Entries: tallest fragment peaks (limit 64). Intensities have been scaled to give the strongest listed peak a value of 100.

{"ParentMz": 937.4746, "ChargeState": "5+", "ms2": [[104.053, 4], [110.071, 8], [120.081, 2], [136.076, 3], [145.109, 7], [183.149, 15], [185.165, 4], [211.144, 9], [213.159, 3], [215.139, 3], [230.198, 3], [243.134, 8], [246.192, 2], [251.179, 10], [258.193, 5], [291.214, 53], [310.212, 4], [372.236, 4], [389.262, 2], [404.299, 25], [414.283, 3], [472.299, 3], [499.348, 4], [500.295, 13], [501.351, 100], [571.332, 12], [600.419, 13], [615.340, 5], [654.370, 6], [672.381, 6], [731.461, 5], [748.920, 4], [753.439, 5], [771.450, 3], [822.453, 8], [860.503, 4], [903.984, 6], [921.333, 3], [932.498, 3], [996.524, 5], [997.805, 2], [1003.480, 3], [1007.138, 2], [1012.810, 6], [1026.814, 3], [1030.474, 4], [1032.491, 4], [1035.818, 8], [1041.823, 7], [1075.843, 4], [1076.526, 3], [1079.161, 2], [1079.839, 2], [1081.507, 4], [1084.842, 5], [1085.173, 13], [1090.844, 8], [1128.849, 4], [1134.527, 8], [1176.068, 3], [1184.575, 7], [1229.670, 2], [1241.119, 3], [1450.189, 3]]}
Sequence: (itraq4)-LNQATVTSNRPGLFYGQC(cam)SEIC(cam)GSNHSFMPIVLEMVPLK(itraq4), firm, 99%
Modified residues: an iTRAQ 4-plex tag on the N-terminus, carbamidomethylation on C18, carbamidomethylation on C22 and an iTRAQ 4-plex tag on K39
Chemical formula: C200[13C]6H328N54[15N]2O60S4
Theoretical neutral mass: 4682.3361 Da
Precursor mass error: +0.1 ppm
Explained intensity: 84%
Matched peaks: {"imm(M)": 104.053, "imm(H)": 110.071, "imm(F)": 120.081, "imm(Y)": 136.076, "tag ion": 145.109, "internal-PI-28": 183.149, "internal-IV-28": 185.165, "internal-PI": 211.144, "internal-IV": 213.159, "internal-EI-28": 215.139, "a1": 230.198, "internal-EI": 243.134, "y3^2": 251.179, "b1": 258.193, "y1": 291.214, "internal-PIV": 310.212, "b2": 372.236, "y2": 404.299, "a3": 472.299, "b3": 500.295, "y3": 501.351, "b4": 571.332, "y4": 600.419, "b10^2": 615.340, "b5-18": 654.370, "b5": 672.381, "y5": 731.461, "b13^2": 748.920, "b6-18": 753.439, "b6": 771.450, "b14^2": 822.453, "y6": 860.503, "b15^2": 903.984, "b16^2": 932.498, "b17^2": 996.524, "b26^3": 1012.810, "b27^3": 1041.823, "b28^3": 1090.844, "b29^3": 1134.527, "b20-17^2": 1176.068, "b20^2": 1184.575, "b10": 1229.670, "b21^2": 1241.119, "b25^2": 1450.189}

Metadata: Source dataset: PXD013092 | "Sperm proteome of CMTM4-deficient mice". The sample was taken from Mus musculus. Sample details: material: sperm; itraq mix: Cmtm4 knockout and wild type. The proteins were cleaved with trypsin. Acquisition instrument: Q Exactive.